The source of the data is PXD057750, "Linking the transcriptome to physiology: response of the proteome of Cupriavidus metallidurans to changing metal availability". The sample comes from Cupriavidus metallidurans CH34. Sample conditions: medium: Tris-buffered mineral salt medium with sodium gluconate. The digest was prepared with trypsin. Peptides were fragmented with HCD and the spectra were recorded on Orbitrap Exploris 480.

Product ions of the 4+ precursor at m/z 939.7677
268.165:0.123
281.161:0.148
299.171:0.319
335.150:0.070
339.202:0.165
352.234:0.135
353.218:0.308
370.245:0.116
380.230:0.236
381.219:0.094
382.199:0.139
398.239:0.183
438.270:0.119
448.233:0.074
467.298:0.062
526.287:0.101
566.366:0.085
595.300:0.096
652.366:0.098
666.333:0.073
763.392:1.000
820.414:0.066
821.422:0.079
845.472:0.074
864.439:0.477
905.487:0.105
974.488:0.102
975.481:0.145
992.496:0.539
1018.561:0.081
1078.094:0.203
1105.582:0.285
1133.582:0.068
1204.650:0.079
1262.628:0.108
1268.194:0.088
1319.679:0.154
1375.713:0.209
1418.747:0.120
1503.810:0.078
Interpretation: QIGVPVLTDIHEIDEIKPVAAVVDVLQTPAFLC(+57.02)R
Chance of being right: 0.90
PTMs: carbamidomethylation on C33
Molecular formula: C170H279N43O50S
Matched intensity: 76%
Bonds covered: 13 of 33
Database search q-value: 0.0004
Measured neutral mass: 3755.042 Da
Stretches of unproven order: Q1-G3, P5-V22, C33-R34
Ions assigned:
268.165 → internal PVA
281.161 → b3-H2O+
299.171 → b3+
335.150 → y2+
339.202 → internal PVAA
353.218 → internal GVPV
370.245 → a4+
380.230 → b4-H2O+
382.199 → y6++
398.239 → b4+
438.270 → internal PVAAV
448.233 → y3+
526.287 → internal PVLTD
595.300 → y4+
666.333 → y5+
763.392 → y6+
821.422 → b15-H2O++
864.439 → y7+
974.488 → y8-H2O+
992.496 → y8+
1105.582 → y9+
1204.650 → y10+
1268.194 → b24-NH3++
1319.679 → y11+
1418.747 → y12+